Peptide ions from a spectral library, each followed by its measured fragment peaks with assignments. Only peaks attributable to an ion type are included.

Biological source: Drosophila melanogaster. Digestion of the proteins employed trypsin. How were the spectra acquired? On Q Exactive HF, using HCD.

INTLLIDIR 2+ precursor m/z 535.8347
158.092	10 (y1-17)
175.119	49 (y1)
200.140	9 (a2)
211.108	9 (b2-17)
228.134	26 (b2)
288.203	100 (y2)
311.171	17 (b3-18)
329.183	16 (b3)
403.230	8 (y3)
516.315	20 (y4)
629.399	35 (y5)
742.483	20 (y6)
843.530	31 (y7)
957.577	22 (y8)
ID confidence: 0.99

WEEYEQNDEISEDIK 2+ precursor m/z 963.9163
101.071	7 (Imm-Q)
102.055	16 (Imm-E)
129.102	20 (y1-18)
130.086	16 (y1-17)
136.076	35 (Imm-Y)
147.113	41 (y1)
159.092	100 (Imm-W)
201.123	7 (IS internal)
240.098	8 (EQ-18 internal)
245.077	11 (DE internal)
258.108	8 (EQ internal)
259.091	14 (EE internal)
260.197	53 (y2)
265.118	22 (EY-28 internal)
275.103	13 (EY-18 internal)
288.134	45 (a2)
293.113	24 (EY internal)
316.129	95 (b2)
332.109	26 (SED internal)
359.119	15 (NDE internal)
375.224	25 (y3)
404.145	12 (EEY-18 internal)
421.172	7 (YEQ internal)
422.155	11 (EEY internal)
445.171	57 (b3)
487.179	10 (EQND internal)
504.266	17 (y4)
591.298	85 (y5)
704.383	26 (y6)
833.426	21 (y7)
948.454	22 (y8)
1062.497	33 (y9)
1173.531	27 (y10-17)
1190.559	17 (y10)
1301.586	8 (y11-18)
1302.589	8 (y11-18 isotope)
1319.596	25 (y11)
1482.658	17 (y12)
1611.705	11 (y13)
ID confidence: 0.99

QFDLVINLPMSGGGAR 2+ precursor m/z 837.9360
101.071	19 (a1)
120.081	100 (Imm-F)
129.066	5 (GA internal)
175.119	16 (y1)
186.088	5 (GGA internal)
200.139	10 (IN-28 internal)
228.134	12 (IN internal)
248.139	11 (a2)
259.107	8 (b2-17)
276.134	32 (b2)
303.177	8 (y3)
373.150	17 (b3-18)
391.161	16 (b3)
476.253	5 (a4)
486.234	10 (b4-18)
487.219	13 (b4-17)
504.250	11 (b4)
585.309	5 (b5-18)
586.285	7 (b5-17)
603.315	5 (b5)
715.319	6 (y8-17)
732.346	50 (y8)
845.431	15 (y9)
959.474	36 (y10)
1072.558	49 (y11)
1171.628	16 (b10)
1284.708	6 (y13)
1399.733	9 (y14)
ID confidence: 0.99

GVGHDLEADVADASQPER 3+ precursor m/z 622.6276
101.071	53 (Imm-Q)
102.055	27 (Imm-E)
110.072	39 (Imm-H)
129.102	100 (a2)
143.118	16 (VA-28 internal)
159.077	21 (AS internal)
171.113	14 (VA internal)
175.119	81 (y1)
187.072	30 (AD internal)
215.139	47 (LE-28 internal)
216.098	16 (SQ internal)
226.119	26 (QP internal)
243.133	28 (LE internal)
286.139	12 (ADV internal)
304.161	46 (y2)
384.190	30 (y3-17)
401.215	65 (y3)
447.701	24 (b9^2)
466.202	13 (b5)
529.273	19 (y4)
579.292	15 (b6)
616.304	55 (y5)
687.342	61 (y6)
708.331	23 (b7)
779.368	18 (b8)
802.369	78 (y7)
873.407	52 (y8)
876.387	12 (b9-18)
894.396	94 (b9)
993.466	16 (b10)
ID confidence: 0.99

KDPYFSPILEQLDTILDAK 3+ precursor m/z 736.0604
101.071	24 (Imm-Q)
102.055	16 (Imm-E)
120.081	100 (Imm-F)
129.102	83 (y1-18)
130.086	12 (y1-17)
136.075	36 (Imm-Y)
147.113	21 (y1)
183.149	22 (PI-28 internal)
197.128	5 (TI-18 internal)
200.139	12 (y2-18)
201.124	5 (y2-17)
211.144	20 (PI internal)
215.139	18 (TI internal)
218.150	25 (y2)
226.118	6 (b2-18)
229.118	10 (LD internal)
233.128	5 (PY-28 internal)
243.133	17 (LE internal)
244.129	13 (b2)
261.122	14 (PY internal)
312.154	14 (LDT-18 internal)
330.166	10 (LDT internal)
333.176	18 (y3)
357.177	5 (QLD internal)
371.191	6 (LEQ internal)
408.190	6 (PYF internal)
409.199	6 (b7-18^2)
446.259	22 (y4)
495.223	5 (PYFS internal)
504.244	6 (b4)
559.342	11 (y5)
651.309	6 (b5)
660.388	13 (y6)
720.327	24 (b6-18)
738.344	26 (b6)
775.418	35 (y7)
888.500	20 (y8)
930.482	8 (b8-18)
948.487	31 (b8)
999.528	5 (y9-17)
1016.552	12 (y9)
1061.556	13 (b9)
1145.583	13 (y10)
ID confidence: 0.99